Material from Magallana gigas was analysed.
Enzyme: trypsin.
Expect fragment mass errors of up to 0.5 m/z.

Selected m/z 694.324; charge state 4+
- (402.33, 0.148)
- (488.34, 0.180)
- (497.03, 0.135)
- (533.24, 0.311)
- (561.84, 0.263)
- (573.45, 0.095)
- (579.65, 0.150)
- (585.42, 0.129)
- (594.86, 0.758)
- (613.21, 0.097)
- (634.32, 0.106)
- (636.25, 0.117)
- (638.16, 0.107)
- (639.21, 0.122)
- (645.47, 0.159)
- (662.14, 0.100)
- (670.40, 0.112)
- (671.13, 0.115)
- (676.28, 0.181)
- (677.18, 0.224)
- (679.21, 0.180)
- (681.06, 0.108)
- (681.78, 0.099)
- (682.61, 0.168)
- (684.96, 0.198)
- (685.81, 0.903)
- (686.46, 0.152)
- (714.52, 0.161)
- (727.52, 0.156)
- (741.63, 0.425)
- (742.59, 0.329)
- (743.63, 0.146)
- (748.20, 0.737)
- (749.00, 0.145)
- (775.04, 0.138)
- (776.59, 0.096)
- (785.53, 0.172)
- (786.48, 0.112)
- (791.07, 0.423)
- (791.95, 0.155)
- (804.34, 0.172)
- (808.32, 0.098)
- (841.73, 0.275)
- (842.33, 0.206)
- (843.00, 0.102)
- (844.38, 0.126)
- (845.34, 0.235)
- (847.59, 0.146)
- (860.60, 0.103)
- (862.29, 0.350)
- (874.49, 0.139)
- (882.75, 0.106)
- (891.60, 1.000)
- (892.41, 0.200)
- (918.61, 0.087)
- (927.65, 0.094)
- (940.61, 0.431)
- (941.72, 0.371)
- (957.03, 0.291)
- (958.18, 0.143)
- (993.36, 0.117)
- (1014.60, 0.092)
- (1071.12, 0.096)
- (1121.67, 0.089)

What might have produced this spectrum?
TDHIGNFPEKWQDNVMNNTMVQR
P(correct): 0.99

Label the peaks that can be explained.
402.33: y3, 533.24: y4, 634.32: y5, 748.20: y6, 862.29: y7, 993.36: y8, 638.16: b6, 727.52: b12^2, 841.73: b14^2, 891.60: b15^2, 594.86: b15^3, 957.03: b16^2, 1071.12: b18^2, 1121.67: b19^2, 844.38: y7-18, 845.34: y7-17, 749.00: y6 isotope

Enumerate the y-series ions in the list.
y3, y4, y5, y6, y7 and y8.

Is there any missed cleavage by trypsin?
Missed after K10; count 1.